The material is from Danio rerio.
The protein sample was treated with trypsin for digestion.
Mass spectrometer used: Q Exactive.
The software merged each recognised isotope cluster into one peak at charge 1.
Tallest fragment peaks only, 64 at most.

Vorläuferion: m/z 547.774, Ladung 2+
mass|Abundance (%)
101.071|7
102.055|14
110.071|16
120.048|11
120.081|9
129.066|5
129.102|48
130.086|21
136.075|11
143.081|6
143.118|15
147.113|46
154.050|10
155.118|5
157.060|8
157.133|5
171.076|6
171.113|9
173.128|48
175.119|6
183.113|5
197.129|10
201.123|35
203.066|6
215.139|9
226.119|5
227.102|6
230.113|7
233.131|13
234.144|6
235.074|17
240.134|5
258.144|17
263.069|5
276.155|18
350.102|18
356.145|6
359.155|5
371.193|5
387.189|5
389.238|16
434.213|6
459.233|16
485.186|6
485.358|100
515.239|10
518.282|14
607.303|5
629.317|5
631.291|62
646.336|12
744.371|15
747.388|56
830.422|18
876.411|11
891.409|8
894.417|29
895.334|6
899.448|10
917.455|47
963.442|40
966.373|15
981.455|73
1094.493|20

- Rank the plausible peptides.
  ISM[Oxidation]TQELEK
Confidence: near certain

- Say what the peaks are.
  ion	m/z
y8	981.455
y6	747.388
a2	173.128
y1-18	129.102
y8-64	917.455
y1	147.113
y8-18	963.442
b2	201.123
y7	894.417
y1-17	130.086
y7-64	830.422
y2	276.155
y2-18	258.144
internal SM[Oxidation]	235.074
y3	389.238
imm(E)	102.055
y4	518.282
y5	646.336
y7-18	876.411
internal TQ	230.113
imm(Q)	101.071
y5-17	629.317
b2-18	183.113
internal TQE	359.155
internal QEL	371.193